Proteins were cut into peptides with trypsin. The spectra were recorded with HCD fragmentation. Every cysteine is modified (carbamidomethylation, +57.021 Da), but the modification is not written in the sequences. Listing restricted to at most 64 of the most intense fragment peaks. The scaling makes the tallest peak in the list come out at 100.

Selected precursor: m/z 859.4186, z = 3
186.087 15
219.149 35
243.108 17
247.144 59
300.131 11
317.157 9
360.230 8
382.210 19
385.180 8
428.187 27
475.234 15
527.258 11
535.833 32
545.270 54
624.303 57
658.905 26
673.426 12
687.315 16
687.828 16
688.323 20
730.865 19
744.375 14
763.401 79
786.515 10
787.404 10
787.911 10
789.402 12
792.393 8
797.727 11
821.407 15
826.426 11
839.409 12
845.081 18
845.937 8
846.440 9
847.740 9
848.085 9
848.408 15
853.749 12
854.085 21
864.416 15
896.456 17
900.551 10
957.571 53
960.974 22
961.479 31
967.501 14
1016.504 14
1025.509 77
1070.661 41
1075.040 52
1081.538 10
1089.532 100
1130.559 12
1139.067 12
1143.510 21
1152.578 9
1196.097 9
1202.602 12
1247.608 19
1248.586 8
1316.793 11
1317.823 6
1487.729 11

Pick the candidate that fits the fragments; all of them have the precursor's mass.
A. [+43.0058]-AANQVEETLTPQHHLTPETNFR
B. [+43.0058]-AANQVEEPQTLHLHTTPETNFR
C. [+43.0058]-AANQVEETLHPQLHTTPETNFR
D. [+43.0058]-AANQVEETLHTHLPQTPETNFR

(D)

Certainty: confident
Peak assignments:
b2+: 186.087
internal NQ: 243.108
b3+: 300.131
b4+: 428.187
b5+: 527.258
y9++: 545.270
b12++: 687.828
b13++: 744.375
y13++: 789.402
y20+++: 797.727
y21+++: 821.407
y14++: 845.937
y14++ iso1: 846.440
b15-NH3++: 848.408
p-NH3+++: 853.749
p-NH3+++ iso1: 854.085
y7+: 864.416
y15++: 896.456
y16++: 960.974
y16++ iso1: 961.479
y17-H2O++: 1016.504
y17++: 1025.509
y18++: 1075.040
y9+: 1089.532
y19-NH3++: 1130.559
y19++: 1139.067
y20++: 1196.097
y10+: 1202.602
b13+: 1487.729